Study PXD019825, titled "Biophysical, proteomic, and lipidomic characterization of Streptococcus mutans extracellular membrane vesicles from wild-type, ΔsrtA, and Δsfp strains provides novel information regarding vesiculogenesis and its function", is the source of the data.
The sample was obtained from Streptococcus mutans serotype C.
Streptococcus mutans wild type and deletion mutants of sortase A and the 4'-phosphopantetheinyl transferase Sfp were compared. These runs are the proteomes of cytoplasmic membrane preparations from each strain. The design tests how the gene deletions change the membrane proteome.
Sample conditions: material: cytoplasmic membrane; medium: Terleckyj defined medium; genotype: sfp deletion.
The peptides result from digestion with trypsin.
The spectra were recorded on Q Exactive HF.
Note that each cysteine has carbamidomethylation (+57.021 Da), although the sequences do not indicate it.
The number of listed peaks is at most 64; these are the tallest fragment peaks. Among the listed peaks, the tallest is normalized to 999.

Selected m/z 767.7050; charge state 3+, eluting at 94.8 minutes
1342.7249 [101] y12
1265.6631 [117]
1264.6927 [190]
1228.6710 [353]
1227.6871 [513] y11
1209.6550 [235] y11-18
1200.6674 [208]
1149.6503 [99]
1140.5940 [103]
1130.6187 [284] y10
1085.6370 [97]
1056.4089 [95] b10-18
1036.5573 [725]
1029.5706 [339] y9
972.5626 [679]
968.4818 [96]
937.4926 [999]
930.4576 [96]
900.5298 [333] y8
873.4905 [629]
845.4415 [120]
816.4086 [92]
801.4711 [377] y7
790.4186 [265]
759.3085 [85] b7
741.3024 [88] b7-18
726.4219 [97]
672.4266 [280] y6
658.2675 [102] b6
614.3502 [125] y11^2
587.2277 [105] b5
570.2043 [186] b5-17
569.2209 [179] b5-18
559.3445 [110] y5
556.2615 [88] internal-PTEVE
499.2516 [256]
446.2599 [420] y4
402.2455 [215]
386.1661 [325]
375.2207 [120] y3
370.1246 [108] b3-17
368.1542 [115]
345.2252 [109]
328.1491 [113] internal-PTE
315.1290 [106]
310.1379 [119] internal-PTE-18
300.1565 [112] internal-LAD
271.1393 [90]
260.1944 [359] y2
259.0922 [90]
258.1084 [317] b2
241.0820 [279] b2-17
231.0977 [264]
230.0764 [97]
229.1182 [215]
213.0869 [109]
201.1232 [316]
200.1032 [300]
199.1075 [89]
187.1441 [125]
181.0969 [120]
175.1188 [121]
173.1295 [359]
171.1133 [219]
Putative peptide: QEEEAATEADPTEVELLADIK (very strong, 99%)
PTMs: none; Theoretical neutral mass: 2300.0907 Da; Intensity explained: 39%; Bonds covered: 15 of 20; Protein's organism: Streptococcus mutans; Residues whose order the peaks leave open: Q1-E2, E3-A5, E8-A9, I20-K21